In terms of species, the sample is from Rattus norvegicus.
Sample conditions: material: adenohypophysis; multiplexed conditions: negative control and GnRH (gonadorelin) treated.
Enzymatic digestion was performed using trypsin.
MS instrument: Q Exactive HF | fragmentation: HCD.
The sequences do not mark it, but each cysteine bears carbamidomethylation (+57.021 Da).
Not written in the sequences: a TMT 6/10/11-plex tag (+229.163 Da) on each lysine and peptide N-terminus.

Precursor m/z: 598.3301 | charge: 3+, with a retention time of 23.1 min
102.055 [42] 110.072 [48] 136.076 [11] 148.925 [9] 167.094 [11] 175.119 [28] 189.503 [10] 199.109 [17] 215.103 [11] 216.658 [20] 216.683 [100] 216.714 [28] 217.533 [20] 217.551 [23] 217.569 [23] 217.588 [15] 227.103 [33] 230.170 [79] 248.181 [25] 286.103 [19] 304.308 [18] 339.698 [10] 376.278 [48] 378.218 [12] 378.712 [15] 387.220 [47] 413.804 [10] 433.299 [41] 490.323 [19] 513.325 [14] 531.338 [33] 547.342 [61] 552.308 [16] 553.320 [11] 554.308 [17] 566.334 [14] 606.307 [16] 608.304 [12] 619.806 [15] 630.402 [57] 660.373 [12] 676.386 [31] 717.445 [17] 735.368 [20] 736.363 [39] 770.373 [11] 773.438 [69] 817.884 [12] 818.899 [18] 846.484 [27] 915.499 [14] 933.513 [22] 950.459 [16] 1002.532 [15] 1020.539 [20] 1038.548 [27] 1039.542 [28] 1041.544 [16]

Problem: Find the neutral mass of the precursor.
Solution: 1791.968 Da, i.e. (m/z − 1.00728) × 3.

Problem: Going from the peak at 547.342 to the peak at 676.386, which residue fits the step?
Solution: The match is glutamate (E): gap 129.044, residue mass 129.043.

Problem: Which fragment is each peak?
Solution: 230.170: cleaved tag; 773.438: y(5); 547.342: y(3); 630.402: b(4); 376.278: y(1); 387.220: y(5)^2+; 102.055: E immonium; 433.299: y(2); 531.338: b(3); 676.386: y(4); 846.484: b(6); 933.513: b(7); 1020.539: b(8); 717.445: b(5); 1002.532: b(8)-H2O; 378.712: y(5)-NH3^2+; 915.499: b(7)-H2O; 513.325: b(3)-H2O; 378.218: y(5)-H2O^2+

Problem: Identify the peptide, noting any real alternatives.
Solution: TVTVSESSPENGK, probability 99%

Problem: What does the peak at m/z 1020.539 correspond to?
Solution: That peak, m/z 1020.539, is b(8): the first 8 residues (TVTVSESS), charge 1+.